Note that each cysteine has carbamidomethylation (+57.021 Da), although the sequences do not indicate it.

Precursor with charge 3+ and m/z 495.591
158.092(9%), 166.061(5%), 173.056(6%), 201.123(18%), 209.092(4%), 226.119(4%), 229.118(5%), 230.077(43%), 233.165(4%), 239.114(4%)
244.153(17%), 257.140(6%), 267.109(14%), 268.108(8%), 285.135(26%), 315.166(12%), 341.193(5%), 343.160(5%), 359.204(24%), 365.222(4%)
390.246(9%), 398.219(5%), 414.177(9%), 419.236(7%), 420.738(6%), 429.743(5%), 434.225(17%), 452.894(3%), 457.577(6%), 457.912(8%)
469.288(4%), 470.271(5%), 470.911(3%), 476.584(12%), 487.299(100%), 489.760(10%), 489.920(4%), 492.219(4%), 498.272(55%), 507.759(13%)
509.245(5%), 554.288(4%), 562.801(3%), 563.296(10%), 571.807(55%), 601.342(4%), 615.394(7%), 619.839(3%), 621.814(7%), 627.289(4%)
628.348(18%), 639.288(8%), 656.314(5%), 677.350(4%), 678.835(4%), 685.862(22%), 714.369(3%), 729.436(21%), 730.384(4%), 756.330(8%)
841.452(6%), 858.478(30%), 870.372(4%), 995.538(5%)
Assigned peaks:
  487.299 y4
  498.272 y8²⁺
  571.807 y9²⁺
  230.077 b3
  858.478 y7
  285.135 internal-FH
  685.862 y11²⁺
  729.436 y6
  201.123 internal-DL-CO
  628.348 y10²⁺
  244.153 y4²⁺
  267.109 internal-HE
  476.584 y12³⁺
  315.166 a4
  489.760 y8-NH3²⁺
  563.296 y9-NH3²⁺
  390.246 y3
  414.177 internal-FHE
  457.912 y11³⁺+i
  756.330 b7
  419.236 y10³⁺
  615.394 y5
  257.140 internal-FH-CO
  420.738 y7-H2O²⁺
  457.577 y11³⁺
  173.056 internal-GD
  841.452 y7-NH3
  995.538 y8
  429.743 y7²⁺
  509.245 internal-HENK
  470.271 y4-NH3
  343.160 b4
  229.118 internal-DL
  398.219 internal-LFH
  341.193 internal-PSR
  870.372 b8
  469.288 y4-H2O
  677.350 y11-NH3²⁺
  489.920 precursor-NH3³⁺
  627.289 b6
  239.114 internal-HE-CO
  365.222 y6²⁺
  714.369 y12²⁺
  562.801 y9-H2O²⁺
  619.839 y10-NH3²⁺
Candidate: GGDLFHENKPSRK
Match probability: 99%
Mods: none
Molecular formula: C64H101N21O20
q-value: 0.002
From protein: Double-strand break repair protein MRE11 (MRE11, P49959)
Residues: 58-70
Observed mass: 1483.751 Da
Residues the ladder does not order: S11-K13

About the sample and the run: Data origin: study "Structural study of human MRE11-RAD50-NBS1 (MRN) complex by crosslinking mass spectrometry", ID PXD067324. Organism: Homo sapiens. Sample conditions: material: purified recombinant MRN complex with ATM and DNA; strain: Expi293F (expression host); treatment: BS3 crosslinking with 80 bp dsDNA, ATP and ATM; extract: in-gel trypsin digest. Digested with trypsin. For these measurements the instrument was Orbitrap Exploris 480. Peaks come from MaxQuant's processed lists, in which most multiply charged fragments are given as 1+.